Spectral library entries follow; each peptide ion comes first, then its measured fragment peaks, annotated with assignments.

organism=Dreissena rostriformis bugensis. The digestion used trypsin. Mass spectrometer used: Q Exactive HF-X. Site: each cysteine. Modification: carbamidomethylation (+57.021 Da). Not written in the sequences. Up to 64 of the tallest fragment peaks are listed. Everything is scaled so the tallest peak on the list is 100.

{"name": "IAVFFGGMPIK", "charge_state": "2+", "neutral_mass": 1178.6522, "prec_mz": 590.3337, "mass": [101.071, 102.055, 110.071, 120.081, 127.671, 129.102, 130.086, 136.076, 143.118, 147.113, 157.134, 159.091, 171.113, 173.128, 175.119, 183.149, 185.111, 185.129, 187.085, 187.145, 199.180, 201.123, 211.144, 215.139, 217.133, 219.149, 229.118, 233.165, 239.176, 246.125, 247.146, 260.196, 262.117, 267.147, 274.119, 284.196, 295.145, 301.521, 357.250, 369.225, 376.188, 398.218, 403.271, 410.446, 410.504, 482.308, 488.288, 602.333, 603.327, 645.367, 698.278, 749.399, 792.432, 896.473, 995.541, 1066.578], "I": [5, 4, 12, 52, 4, 17, 10, 16, 5, 26, 45, 5, 4, 5, 14, 18, 7, 100, 5, 8, 5, 9, 15, 6, 4, 23, 8, 5, 9, 7, 7, 8, 5, 7, 16, 23, 8, 8, 90, 8, 5, 6, 5, 8, 7, 7, 10, 43, 7, 6, 5, 52, 13, 46, 21, 12], "assignment": ["", "", "", "F immonium", "", "y1-H2O", "y1-NH3", "", "int. AV-CO", "y1", "a2", "", "int. AV", "", "", "int. PI-CO", "", "b2", "", "", "", "", "int. PI", "", "", "int. VF-CO", "", "", "", "", "int. VF", "y2", "int. FGG", "int. FF-CO", "", "b3", "int. FF", "", "y3", "", "", "", "", "", "", "", "y4", "y6", "", "", "", "y7", "", "y8", "y9", "y10"]}
Est. probability: 0.99

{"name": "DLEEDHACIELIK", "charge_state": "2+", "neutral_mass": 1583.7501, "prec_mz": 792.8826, "mass": [102.055, 110.072, 120.081, 129.102, 130.086, 136.076, 143.118, 147.113, 175.120, 182.092, 199.181, 201.124, 204.087, 210.026, 213.693, 229.119, 239.039, 241.083, 242.187, 243.134, 260.197, 301.523, 318.146, 358.161, 369.224, 373.282, 492.269, 502.320, 549.784, 587.287, 612.279, 615.406, 651.251, 669.819, 678.828, 711.292, 724.340, 726.285, 739.287, 775.443, 776.423, 783.884, 784.392, 810.325, 839.400, 846.475, 855.324, 968.407, 970.355, 983.536, 984.367, 991.431, 992.421, 1083.435, 1097.460, 1098.578, 1099.553, 1115.573, 1194.475, 1203.500, 1212.486, 1227.606, 1325.557, 1327.586], "I": [22, 23, 20, 70, 43, 23, 9, 100, 18, 8, 9, 96, 9, 23, 8, 52, 10, 11, 8, 15, 53, 9, 20, 19, 12, 18, 19, 16, 13, 8, 10, 9, 23, 14, 15, 12, 12, 17, 28, 19, 9, 11, 13, 28, 11, 34, 12, 10, 41, 22, 12, 22, 9, 32, 10, 19, 11, 8, 8, 11, 86, 13, 47, 17], "assignment": ["E immonium", "H immonium", "", "y1-H2O", "y1-NH3", "", "", "y1", "", "", "", "a2", "", "", "", "b2", "", "", "y2-H2O", "int. LE", "y2", "", "", "b3", "", "y3", "y8(2+)", "y4", "y9(2+)", "", "", "y5", "", "y11-H2O(2+)", "y11(2+)", "a6", "", "", "b6", "y6", "", "precursor-H2O(2+)", "precursor-H2O(2+) M+1", "b7", "", "y7", "", "", "b8", "y8", "", "", "", "b9", "", "y9", "", "", "b10-H2O", "", "b10", "y10", "b11", ""]}
Est. probability: 0.99

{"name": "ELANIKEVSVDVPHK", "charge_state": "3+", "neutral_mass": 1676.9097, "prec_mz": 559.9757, "mass": [101.071, 102.055, 110.072, 120.081, 129.102, 130.087, 136.076, 147.113, 157.097, 159.091, 169.133, 173.129, 175.119, 183.113, 185.092, 185.165, 186.087, 197.129, 199.180, 200.140, 201.123, 203.066, 215.139, 228.134, 234.145, 235.118, 266.159, 274.123, 275.208, 284.171, 341.221, 347.227, 363.210, 381.224, 387.205, 410.201, 415.209, 415.714, 445.763, 480.292, 489.242, 503.241, 510.289, 523.288, 525.269, 533.282, 595.321, 616.319, 625.316, 685.358, 694.381, 732.368, 733.370, 776.437, 777.439, 778.432, 780.429, 781.424, 830.426, 889.540, 890.524, 906.478, 917.452, 1009.520], "I": [17, 15, 22, 21, 92, 15, 28, 36, 11, 21, 10, 38, 22, 24, 14, 15, 20, 28, 11, 100, 23, 12, 49, 56, 18, 29, 10, 16, 30, 18, 16, 10, 14, 75, 14, 10, 10, 25, 10, 17, 12, 10, 10, 16, 11, 28, 32, 10, 15, 18, 12, 20, 38, 23, 46, 18, 17, 28, 17, 16, 58, 17, 21, 10], "assignment": ["", "a1", "H immonium", "", "y1-H2O", "y1-NH3", "", "y1", "", "", "", "", "", "", "", "", "", "", "", "", "", "", "a2", "", "", "", "y2-H2O", "", "", "y2", "", "", "", "y3", "", "b4-H2O", "", "", "", "y4", "", "", "", "b5-H2O", "", "", "y5", "", "", "", "y6", "", "", "", "", "", "b7-H2O", "y7", "", "", "", "", "", "y9"]}
Est. probability: 0.99

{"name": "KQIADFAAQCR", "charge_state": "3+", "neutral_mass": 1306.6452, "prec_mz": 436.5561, "mass": [101.071, 110.072, 120.081, 129.102, 130.086, 131.118, 133.043, 136.076, 147.113, 156.077, 159.091, 175.119, 197.129, 204.081, 207.113, 208.096, 214.087, 214.155, 225.123, 230.150, 240.135, 242.150, 242.186, 255.149, 266.161, 270.123, 271.119, 272.175, 274.187, 284.172, 287.151, 289.132, 294.148, 295.112, 297.135, 318.123, 334.187, 335.148, 370.246, 377.218, 384.712, 428.226, 441.214, 446.184, 462.282, 463.208, 479.240, 480.294, 525.776, 533.309, 534.241, 556.309, 589.319, 589.811, 597.301, 605.282, 608.391, 622.311, 639.326, 640.326, 703.377, 750.407, 768.418, 881.500], "I": [12, 31, 68, 100, 20, 27, 11, 34, 33, 11, 27, 32, 10, 9, 10, 8, 18, 9, 16, 11, 10, 22, 8, 12, 22, 14, 9, 38, 8, 31, 13, 15, 20, 8, 11, 9, 10, 13, 19, 25, 11, 8, 36, 9, 18, 30, 11, 46, 10, 9, 55, 23, 21, 20, 8, 24, 13, 15, 11, 14, 18, 8, 37, 21], "assignment": ["Q immonium", "", "b2-H2O(2+)", "", "", "", "C(cam) immonium", "", "", "", "", "y1", "", "", "", "", "", "", "", "", "b2-NH3", "", "", "", "", "", "", "", "", "", "", "", "", "", "", "y2-NH3", "", "y2", "b3", "", "", "", "", "y3-NH3", "", "y3", "", "", "", "", "y4", "b5", "", "", "", "y5", "", "", "", "", "b6", "", "", ""]}
Est. probability: 0.99

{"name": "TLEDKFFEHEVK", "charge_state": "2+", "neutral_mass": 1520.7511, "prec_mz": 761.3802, "mass": [101.071, 110.072, 120.081, 129.102, 130.086, 133.043, 136.076, 147.113, 157.136, 159.092, 169.134, 171.113, 175.119, 185.128, 187.144, 197.129, 200.139, 201.124, 210.026, 212.103, 214.086, 215.140, 229.120, 230.114, 246.183, 267.112, 274.121, 289.163, 334.117, 341.218, 357.215, 375.225, 387.206, 410.443, 410.562, 473.229, 498.230, 502.238, 512.286, 589.317, 630.332, 654.318, 679.352, 696.326, 711.861, 712.359, 729.864, 743.392, 744.371, 752.866, 753.364, 808.393, 912.425, 913.409, 917.453, 935.459, 945.460, 1010.487, 1011.498, 1040.526, 1119.516, 1276.579, 1307.600, 1308.651], "I": [11, 28, 18, 100, 19, 9, 27, 31, 10, 10, 18, 10, 52, 10, 83, 17, 9, 10, 39, 10, 13, 36, 10, 11, 19, 17, 13, 32, 11, 9, 12, 17, 11, 12, 11, 21, 32, 10, 22, 9, 10, 11, 22, 12, 13, 15, 9, 15, 15, 11, 13, 24, 10, 9, 10, 13, 26, 12, 13, 12, 12, 11, 10, 13], "assignment": ["", "H immonium", "F immonium", "y1-H2O", "y1-NH3", "", "", "y1", "", "", "", "", "", "", "a2", "b2-H2O", "", "", "", "", "", "b2", "", "", "y2", "", "", "", "", "", "y3-H2O", "y3", "", "", "", "", "", "", "y4", "", "", "y10(2+)", "", "", "", "", "", "", "", "precursor-NH3(2+)", "precursor-NH3(2+) M+1", "", "", "", "y7-H2O", "y7", "", "b8", "b8 M+1", "", "", "b10", "", ""]}
Est. probability: 0.99

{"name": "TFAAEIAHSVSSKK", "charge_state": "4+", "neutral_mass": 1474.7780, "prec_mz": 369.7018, "mass": [101.071, 102.056, 110.072, 115.087, 120.081, 127.087, 129.102, 130.087, 136.076, 143.082, 147.113, 155.082, 158.096, 159.092, 173.093, 175.089, 175.119, 176.107, 177.102, 181.108, 191.118, 193.098, 197.129, 201.087, 201.124, 209.104, 214.598, 215.139, 216.136, 221.129, 223.108, 225.098, 232.141, 249.123, 251.151, 272.124, 275.208, 303.166, 320.161, 331.209, 362.238, 366.177, 386.721, 405.223, 413.233, 420.242, 422.236, 422.743, 449.274, 478.779, 488.317, 517.289, 520.247, 534.294, 543.300, 575.353, 578.823, 583.392, 617.359, 619.320, 635.371, 754.422, 772.431, 843.467], "I": [9, 11, 30, 30, 91, 14, 65, 23, 28, 19, 30, 8, 7, 5, 8, 6, 14, 9, 6, 4, 15, 11, 9, 16, 9, 12, 5, 19, 8, 100, 7, 5, 5, 13, 5, 8, 7, 5, 8, 5, 5, 4, 21, 5, 6, 4, 10, 4, 10, 9, 6, 16, 4, 9, 8, 9, 8, 8, 4, 4, 28, 4, 15, 18], "assignment": ["", "E immonium", "H immonium", "int. AA-CO", "F immonium", "", "y1-H2O", "y1-NH3", "", "int. AA", "y1", "", "", "", "int. AE-CO", "", "", "", "", "int. AH-CO", "", "", "", "int. AE", "", "int. AH", "", "", "y4-H2O(2+)", "a2", "", "int. HS", "", "b2", "", "int. AAE", "y2", "int. SSK", "b3", "", "y3", "", "y7(2+)", "", "y8-H2O(2+)", "", "y8(2+)", "", "y4", "y9(2+)", "", "", "b5", "y10-H2O(2+)", "y10(2+)", "", "y11(2+)", "", "y6-H2O", "", "y6", "y7-H2O", "y7", "y8"]}
Est. probability: 0.99